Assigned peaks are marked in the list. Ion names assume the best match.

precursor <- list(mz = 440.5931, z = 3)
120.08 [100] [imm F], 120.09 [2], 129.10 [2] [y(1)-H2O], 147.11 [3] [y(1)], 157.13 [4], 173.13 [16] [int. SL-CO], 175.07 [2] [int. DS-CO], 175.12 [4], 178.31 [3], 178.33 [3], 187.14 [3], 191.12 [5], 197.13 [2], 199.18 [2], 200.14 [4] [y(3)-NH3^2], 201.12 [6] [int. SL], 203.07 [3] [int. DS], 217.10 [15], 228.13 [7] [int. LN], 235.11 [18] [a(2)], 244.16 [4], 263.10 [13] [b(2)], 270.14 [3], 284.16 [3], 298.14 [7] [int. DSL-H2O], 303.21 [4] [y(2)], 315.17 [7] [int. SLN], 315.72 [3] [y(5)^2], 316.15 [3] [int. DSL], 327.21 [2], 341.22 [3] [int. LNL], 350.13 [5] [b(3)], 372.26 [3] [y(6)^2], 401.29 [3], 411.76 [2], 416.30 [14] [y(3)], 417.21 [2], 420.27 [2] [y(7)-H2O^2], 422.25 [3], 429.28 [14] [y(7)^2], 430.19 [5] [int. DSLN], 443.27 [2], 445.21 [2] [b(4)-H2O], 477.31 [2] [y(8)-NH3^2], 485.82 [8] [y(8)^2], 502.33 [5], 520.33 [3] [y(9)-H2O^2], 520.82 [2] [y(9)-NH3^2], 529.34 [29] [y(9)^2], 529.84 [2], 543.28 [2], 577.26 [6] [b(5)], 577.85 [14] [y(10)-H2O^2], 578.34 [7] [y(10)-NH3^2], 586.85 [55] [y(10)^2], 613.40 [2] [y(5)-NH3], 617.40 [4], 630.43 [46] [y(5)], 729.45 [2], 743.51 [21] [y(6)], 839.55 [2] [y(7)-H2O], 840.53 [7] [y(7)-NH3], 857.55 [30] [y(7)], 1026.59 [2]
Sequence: FDSLNLTLLRK
Estimated confidence: 0.99
PTMs: none
Formula: C60H102N16O17
Theoretical neutral mass: 1318.7609 Da
Precursor error: -2.6 ppm
Bond coverage: 9 of 10
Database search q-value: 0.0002
Protein match: Signal recognition particle, SRP9/SRP14 subunit (FGENESH: predicted gene_13.164, A0A0K3CNB8)
Residues: 61-71
Organism: Rhodotorula toruloides
Neutral mass: 1318.757 Da
Residues whose order the peaks leave open: T7-L8

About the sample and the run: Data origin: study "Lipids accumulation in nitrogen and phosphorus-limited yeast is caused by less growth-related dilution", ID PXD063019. The study covers Yarrowia lipolytica and Rhodotorula toruloides. Conditions of this sample: strain: IFO0880; material: cells; method: label-free data-dependent acquisition, Orbitrap Fusion Lumos. Digestion enzyme: trypsin. Ion dissociation was performed by HCD.